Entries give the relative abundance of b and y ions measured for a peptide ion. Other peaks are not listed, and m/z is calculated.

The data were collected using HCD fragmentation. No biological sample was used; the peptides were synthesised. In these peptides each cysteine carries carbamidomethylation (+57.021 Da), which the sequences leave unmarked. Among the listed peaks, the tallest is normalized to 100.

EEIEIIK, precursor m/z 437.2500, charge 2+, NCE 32
147.113 81 y1
259.092 12 b2
260.197 82 y2
308.207 10 y5++
372.177 6 b3
373.281 47 y3
501.219 2 b4
502.324 100 y4
615.408 61 y5
744.450 7 y6

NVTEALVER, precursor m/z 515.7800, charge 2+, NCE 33
175.119 7 y1
214.119 15 b2
304.162 3 y2
315.166 3 b3
403.230 6 y3
516.314 9 y4
587.351 23 y5
716.394 20 y6
817.441 100 y7

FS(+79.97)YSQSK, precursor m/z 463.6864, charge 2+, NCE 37
147.113 29 y1
234.145 100 y2
315.074 6 b2
362.203 18 y3
449.235 93 y4
612.299 21 y5

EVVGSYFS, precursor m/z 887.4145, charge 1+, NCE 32
229.118 100 b2
253.118 60 y2
328.187 16 b3
385.208 16 b4
416.182 8 y3
472.240 22 b5
560.235 3 y5
635.304 11 b6
659.304 12 y6